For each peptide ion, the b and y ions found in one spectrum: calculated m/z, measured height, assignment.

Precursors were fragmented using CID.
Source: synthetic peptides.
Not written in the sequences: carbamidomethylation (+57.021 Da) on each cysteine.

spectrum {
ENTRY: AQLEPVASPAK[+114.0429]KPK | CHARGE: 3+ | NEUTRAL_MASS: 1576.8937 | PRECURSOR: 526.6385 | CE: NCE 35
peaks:
200.103	8.00 b2
313.187	3.00 b3
442.230	2.00 b4
568.843	16.00 y10^2
633.364	14.00 y11^2
689.906	100.00 y12^2
}

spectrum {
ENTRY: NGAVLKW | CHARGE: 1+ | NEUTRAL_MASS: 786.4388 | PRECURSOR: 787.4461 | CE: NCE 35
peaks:
243.109	60.01 b3
333.192	50.00 y2
342.177	100.00 b4
446.276	60.99 y3
455.261	99.02 b5
545.345	23.00 y4
583.356	40.99 b6
616.382	11.00 y5
673.403	7.00 y6
}

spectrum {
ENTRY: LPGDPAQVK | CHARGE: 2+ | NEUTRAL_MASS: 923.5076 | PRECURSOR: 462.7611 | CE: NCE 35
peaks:
211.144	3.00 b2
383.193	16.00 b4
406.219	100.00 y8^2
542.330	24.00 y5
657.357	1.00 y6
679.341	1.00 b7
714.378	18.01 y7
778.409	2.00 b8
811.431	6.00 y8
}

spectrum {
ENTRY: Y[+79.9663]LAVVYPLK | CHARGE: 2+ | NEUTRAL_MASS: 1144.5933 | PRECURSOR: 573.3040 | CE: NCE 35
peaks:
357.250	47.00 y3
428.158	37.01 b3
520.313	85.99 y4
527.227	64.99 b4
619.381	100.00 y5
626.295	68.02 b5
718.450	45.00 y6
789.358	73.00 b6
999.495	5.00 b8
}

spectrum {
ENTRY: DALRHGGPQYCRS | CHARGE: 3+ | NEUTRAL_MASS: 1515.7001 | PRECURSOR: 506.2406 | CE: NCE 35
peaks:
187.071	7.02 b2
262.151	5.26 y2
293.126	3.51 y4^2
297.161	12.29 b5^2
300.155	3.51 b3
325.672	12.29 b6^2
354.183	29.84 b7^2
402.709	8.77 b8^2
405.682	100.00 y6^2
422.182	31.60 y3
434.193	10.53 y7^2
456.257	28.08 b4
462.703	40.36 y8^2
466.738	63.20 b9^2
531.233	29.84 y9^2
548.270	14.04 b10^2
585.245	92.97 y4
593.315	43.87 b5
609.283	75.45 y10^2
628.285	5.26 b11^2
650.337	14.04 b6
665.825	66.67 y11^2
701.344	3.51 y12^2
706.336	14.04 b12^2
707.358	52.66 b7
713.304	21.06 y5
810.356	17.54 y6
867.378	10.53 y7
924.399	10.53 y8
}

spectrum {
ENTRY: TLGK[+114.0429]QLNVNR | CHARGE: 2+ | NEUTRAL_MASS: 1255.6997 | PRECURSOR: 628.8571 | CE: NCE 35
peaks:
215.139	4.00 b2
272.160	3.00 b3
289.162	14.00 y2
372.212	2.00 y6^2
378.224	1.00 b6^2
388.230	16.00 y3
484.780	5.00 b8^2
493.281	13.00 y7^2
502.273	29.00 y4
514.298	18.01 b4
521.791	100.00 y8^2
541.801	7.00 b9^2
578.333	14.00 y9^2
615.357	21.00 y5
642.357	4.00 b5
743.416	31.01 y6
755.441	16.00 b6
869.484	11.00 b7
968.552	10.00 b8
985.554	3.00 y7
1042.575	17.00 y8
1082.595	5.00 b9
}

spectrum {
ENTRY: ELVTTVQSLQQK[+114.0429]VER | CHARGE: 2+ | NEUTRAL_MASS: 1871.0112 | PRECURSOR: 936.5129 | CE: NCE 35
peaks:
304.162	7.00 y2
342.202	4.00 b3
403.230	13.00 y3
443.250	3.00 b4
507.788	18.99 y7^2
544.298	4.00 b5
615.333	3.00 y9^2
643.366	7.00 b6
645.368	29.00 y4
664.868	6.00 y10^2
715.392	10.00 y11^2
735.402	5.00 b12^2
765.915	41.99 y12^2
771.425	5.00 b7
773.426	41.99 y5
815.450	21.00 y13^2
858.457	4.00 b8
871.992	5.00 y14^2
901.485	58.98 y6
971.541	4.00 b9
1014.569	30.00 y7
1099.599	4.00 b10
1101.601	87.99 y8
1227.658	7.00 b11
1229.660	100.00 y9
1328.728	30.00 y10
1429.776	15.00 y11
1469.796	7.00 b12
1530.823	11.00 y12
1568.864	8.00 b13
1697.907	8.00 b14
}

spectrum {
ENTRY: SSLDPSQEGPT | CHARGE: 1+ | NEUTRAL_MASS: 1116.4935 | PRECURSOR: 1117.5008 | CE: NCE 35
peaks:
531.241	4.00 y5
618.273	2.00 y6
715.326	100.00 y7
830.353	15.00 y8
844.368	72.02 b8
901.390	45.00 b9
943.437	7.00 y9
998.443	12.00 b10
}

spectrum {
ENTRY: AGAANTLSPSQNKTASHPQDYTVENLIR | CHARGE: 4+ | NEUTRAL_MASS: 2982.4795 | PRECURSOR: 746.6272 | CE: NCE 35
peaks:
271.140	4.00 b4
385.183	3.00 b5
422.748	1.00 y7^2
486.231	3.00 b6
515.330	4.00 y4
581.960	10.00 y15^3
599.315	2.00 b7
624.659	2.00 y16^3
644.373	4.00 y5
659.652	2.00 b20^3
662.673	2.00 y17^3
674.349	35.01 y11^2
686.347	2.00 b8
706.860	2.00 b15^2
714.007	3.00 b21^3
734.370	6.00 y19^3
766.721	48.00 y20^3
786.394	1.00 y13^2
795.731	85.01 y21^3
818.906	3.00 b17^2
821.913	2.00 y14^2
823.726	2.00 b24^3
833.426	81.98 y22^3
844.489	2.00 y7
861.741	8.00 b25^3
867.109	58.01 y23^3
867.432	41.99 b18^2
870.432	2.00 b10
872.437	6.00 y15^2
899.435	73.00 b26^3
905.123	100.00 y24^3
928.802	32.01 y25^3
931.461	1.00 b19^2
936.484	2.00 y16^2
937.130	2.00 b27^3
952.481	11.00 y26^3
971.488	6.00 y27^3
993.506	1.00 y17^2
1007.552	2.00 y8
1112.533	1.00 b12
1122.579	1.00 y9
1149.577	4.00 y20^2
1193.093	2.00 y21^2
}

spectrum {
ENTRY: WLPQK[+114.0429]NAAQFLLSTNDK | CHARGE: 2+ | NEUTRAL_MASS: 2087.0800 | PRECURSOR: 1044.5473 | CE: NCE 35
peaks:
477.230	1.00 y4
564.262	5.00 y5
677.346	4.00 y6
767.420	1.00 b5
790.430	2.00 y7
894.966	100.00 y15^2
913.981	2.00 b15^2
937.499	4.00 y8
951.508	2.00 y16^2
952.500	1.00 b7
1023.537	1.00 b8
1065.557	2.00 y9
1136.595	3.00 y10
1151.596	1.00 b9
1207.632	2.00 y11
1321.675	4.00 y12
1411.748	1.00 b11
1524.832	3.00 b12
1563.812	2.00 y13
1788.924	1.00 y15
}